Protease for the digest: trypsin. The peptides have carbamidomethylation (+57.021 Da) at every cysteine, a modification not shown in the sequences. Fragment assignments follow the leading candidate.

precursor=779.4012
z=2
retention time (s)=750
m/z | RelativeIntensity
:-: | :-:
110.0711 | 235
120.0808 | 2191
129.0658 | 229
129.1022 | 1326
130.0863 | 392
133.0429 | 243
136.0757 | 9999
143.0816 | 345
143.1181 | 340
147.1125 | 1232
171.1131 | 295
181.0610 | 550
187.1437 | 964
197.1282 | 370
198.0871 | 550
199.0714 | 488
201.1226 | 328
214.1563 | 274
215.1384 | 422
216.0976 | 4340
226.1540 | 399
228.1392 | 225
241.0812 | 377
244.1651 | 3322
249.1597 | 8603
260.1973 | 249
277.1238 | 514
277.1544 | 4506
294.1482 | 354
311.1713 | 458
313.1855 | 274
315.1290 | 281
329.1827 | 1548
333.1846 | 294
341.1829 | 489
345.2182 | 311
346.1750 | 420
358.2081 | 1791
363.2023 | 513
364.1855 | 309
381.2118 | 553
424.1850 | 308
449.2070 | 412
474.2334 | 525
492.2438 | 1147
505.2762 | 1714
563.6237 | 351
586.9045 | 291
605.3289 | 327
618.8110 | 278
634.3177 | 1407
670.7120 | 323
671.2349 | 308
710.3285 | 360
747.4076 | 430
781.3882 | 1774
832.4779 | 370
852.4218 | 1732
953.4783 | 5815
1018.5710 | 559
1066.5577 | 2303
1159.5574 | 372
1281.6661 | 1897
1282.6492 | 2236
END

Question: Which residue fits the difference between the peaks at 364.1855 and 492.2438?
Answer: The difference is 128.0583, which corresponds to glutamine (Q), residue mass 128.0586.

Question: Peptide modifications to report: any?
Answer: No.

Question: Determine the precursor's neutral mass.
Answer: Mass (neutral) 1556.788 Da, computed as (m/z − 1.00728) × 2.

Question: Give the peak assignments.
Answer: y(1) +K at 147.1125, y(2) +P at 244.1651, y(3) +N at 358.2081, y(4) +F at 505.2762, y(5) +E at 634.3177, y(6) +F at 781.3882, y(7) +A at 852.4218, y(8) +T at 953.4783, y(9) +I at 1066.5577, b(2) +YL at 277.1544, b(3) +S at 364.1855, b(4) +Q at 492.2438, b(5) +I at 605.3289, y(1)-H2O at 129.1022, y(1)-NH3 at 130.0863, y(2)-H2O at 226.1540, y(3)-NH3 at 341.1829, b(3)-H2O at 346.1750, b(4)-H2O at 474.2334, a(2) at 249.1597, int(IT-CO) at 187.1437, int(IT-H2O) at 197.1282, int(SQ-H2O) at 198.0871, int(LS) at 201.1226, int(IT) at 215.1384, int(SQ) at 216.0976, int(LSQ-H2O) at 311.1713, int(LSQ) at 329.1827, int(FEF) at 424.1850, int(TAFE) at 449.2070, immonium F at 120.0808, immonium Y at 136.0757

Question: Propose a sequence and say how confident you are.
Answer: YLSQITAFEFNPK [very strong, 99%]